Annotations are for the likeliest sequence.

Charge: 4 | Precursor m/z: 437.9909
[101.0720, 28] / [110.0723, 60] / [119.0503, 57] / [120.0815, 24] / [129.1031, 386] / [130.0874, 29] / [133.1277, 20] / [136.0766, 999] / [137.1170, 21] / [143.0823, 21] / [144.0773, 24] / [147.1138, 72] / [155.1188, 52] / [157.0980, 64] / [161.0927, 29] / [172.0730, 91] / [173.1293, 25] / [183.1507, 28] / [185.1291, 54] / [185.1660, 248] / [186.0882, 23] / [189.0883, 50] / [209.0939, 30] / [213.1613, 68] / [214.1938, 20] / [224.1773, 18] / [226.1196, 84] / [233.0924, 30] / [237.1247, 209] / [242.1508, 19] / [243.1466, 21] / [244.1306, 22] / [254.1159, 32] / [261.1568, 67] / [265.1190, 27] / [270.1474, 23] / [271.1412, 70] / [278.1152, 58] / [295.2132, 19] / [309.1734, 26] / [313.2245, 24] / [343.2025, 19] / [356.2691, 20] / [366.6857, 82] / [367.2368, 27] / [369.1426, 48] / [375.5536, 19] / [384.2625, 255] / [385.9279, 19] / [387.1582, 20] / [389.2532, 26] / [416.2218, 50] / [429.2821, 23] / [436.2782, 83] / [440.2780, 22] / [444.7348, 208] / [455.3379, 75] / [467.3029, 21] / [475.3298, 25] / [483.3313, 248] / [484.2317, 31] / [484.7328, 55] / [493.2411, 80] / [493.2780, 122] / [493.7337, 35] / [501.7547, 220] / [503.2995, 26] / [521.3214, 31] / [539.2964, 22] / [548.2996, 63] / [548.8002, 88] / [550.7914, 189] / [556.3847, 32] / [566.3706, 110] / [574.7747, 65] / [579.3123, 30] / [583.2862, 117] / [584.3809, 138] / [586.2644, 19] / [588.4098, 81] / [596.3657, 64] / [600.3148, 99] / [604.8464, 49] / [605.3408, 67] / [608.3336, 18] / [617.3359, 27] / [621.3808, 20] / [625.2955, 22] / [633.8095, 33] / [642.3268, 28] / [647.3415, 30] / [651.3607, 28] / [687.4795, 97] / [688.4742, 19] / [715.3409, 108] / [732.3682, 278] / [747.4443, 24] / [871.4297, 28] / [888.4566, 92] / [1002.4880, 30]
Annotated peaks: 147.1138 is y1 | 261.1568 is y2 | 389.2532 is y3 | 503.2995 is y4 | 617.3359 is y5 | 309.1734 is y5²⁺ | 732.3682 is y6 | 366.6857 is y6²⁺ | 416.2218 is y7²⁺ | 888.4566 is y8 | 444.7348 is y8²⁺ | 501.7547 is y9²⁺ | 583.2862 is y10²⁺ | 633.8095 is y11²⁺ | 313.2245 is b3 | 384.2625 is b4 | 483.3313 is b5 | 584.3809 is b6 | 747.4443 is b7 | 129.1031 is y1-H2O | 130.0874 is y1-NH3 | 243.1466 is y2-H2O | 244.1306 is y2-NH3 | 600.3148 is y5-NH3 | 715.3409 is y6-NH3 | 871.4297 is y8-NH3 | 493.2411 is y9-NH3²⁺ | 574.7747 is y10-NH3²⁺ | 625.2955 is y11-NH3²⁺ | 224.1773 is b2-H2O | 295.2132 is b3-H2O | 367.2368 is b4-NH3 | 566.3706 is b6-H2O | 214.1938 is a2 | 356.2691 is a4 | 455.3379 is a5 | 556.3847 is a6 | 143.0823 is internal AA | 144.0773 is internal NG-CO | 157.0980 is internal GV | 172.0730 is internal NG | 185.1291 is internal LA | 237.1247 is internal TY-CO | 242.1508 is internal AAV | 265.1190 is internal TY | 271.1412 is internal NGV | 278.1152 is internal YN | 136.0766 is Imm-Y
ID: KLAAVTYNGVDNNKNK
Assignment confidence: 0.99
Mods: none
Molecular formula: C75H125N23O25
Monoisotopic mass: 1747.9217 Da
Error: +7.3 ppm
Protein match: Septin-7 (SEPTIN7, Q16181)
Order not fixed by the main ion series: K1-A3

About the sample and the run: Taxonomy: Homo sapiens. Sample details: extract: whole proteome; method: triplex SILAC (light/medium/heavy), basic reversed-phase fractionation, Q Exactive; silac mix: light DMSO, medium lenalidomide 1 uM, heavy lenalidomide 10 uM; fraction: 23. Protein digestion was performed with trypsin. Precursor fragmentation: HCD.